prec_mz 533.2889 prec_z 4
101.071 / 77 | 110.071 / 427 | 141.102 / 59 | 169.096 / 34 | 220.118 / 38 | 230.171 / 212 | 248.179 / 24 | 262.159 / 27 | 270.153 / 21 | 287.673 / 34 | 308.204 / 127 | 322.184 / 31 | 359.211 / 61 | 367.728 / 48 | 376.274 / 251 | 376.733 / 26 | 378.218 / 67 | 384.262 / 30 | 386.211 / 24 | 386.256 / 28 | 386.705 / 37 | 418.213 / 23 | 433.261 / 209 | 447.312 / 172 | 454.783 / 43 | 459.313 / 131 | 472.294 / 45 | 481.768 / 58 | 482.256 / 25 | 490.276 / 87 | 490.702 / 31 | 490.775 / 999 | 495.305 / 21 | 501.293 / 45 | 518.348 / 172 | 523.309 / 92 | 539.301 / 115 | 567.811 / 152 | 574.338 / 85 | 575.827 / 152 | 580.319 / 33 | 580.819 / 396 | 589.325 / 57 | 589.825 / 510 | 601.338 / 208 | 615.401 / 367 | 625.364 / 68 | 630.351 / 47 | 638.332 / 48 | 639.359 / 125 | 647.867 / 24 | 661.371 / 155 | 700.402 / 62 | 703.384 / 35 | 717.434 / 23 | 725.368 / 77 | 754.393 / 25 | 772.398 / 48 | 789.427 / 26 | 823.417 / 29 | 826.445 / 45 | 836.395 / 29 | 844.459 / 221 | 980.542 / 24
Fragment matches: 376.274 = y1 +K(tmt); 523.309 = y2 +M(ox); 262.159 = y2(2+); 638.332 = y3 +D; 725.368 = y4 +S; 433.261 = b3(2+) +(tmt)-K(tmt)YD; 980.542 = b4 +D; 490.775 = b4(2+); 539.301 = b5(2+) +P; 589.825 = b6(2+) +T; 639.359 = b7(2+) +V; 703.384 = b8(2+) +Q; 459.313 = y2-CH4SO; 574.338 = y3-CH4SO; 661.371 = y4-CH4SO; 789.427 = y5-CH4SO; 836.395 = y5-NH3; 418.213 = y5-H2O(2+); 481.768 = b4-H2O(2+); 482.256 = b4-NH3(2+); 580.819 = b6-H2O(2+); 630.351 = b7-H2O(2+); 101.071 = Imm-Q; 230.171 = intact tag
Peptide candidates: {"(tmt)-K(tmt)YDDPTVQSDM(ox)K(tmt)": "99%"}
Modified residues: a TMT 6/10/11-plex tag on the N-terminus, a TMT 6/10/11-plex tag on K1, oxidation on M11 and a TMT 6/10/11-plex tag on K12; Chemical formula: C84[13C]12H155N18[15N]3O30S; Monoisotopic mass: 2129.1283 Da; Precursor mass error: -0.8 ppm; Intensity explained: 54%; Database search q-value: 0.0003; Observed mass: 2129.126 Da; Residues whose order the peaks leave open: K1-D3

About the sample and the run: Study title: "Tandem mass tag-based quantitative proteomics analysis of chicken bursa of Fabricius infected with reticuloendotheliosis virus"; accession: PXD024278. Sample species: Gallus gallus. The digest was prepared with trypsin. Fragment spectra were generated by HCD and measured on Q Exactive Plus.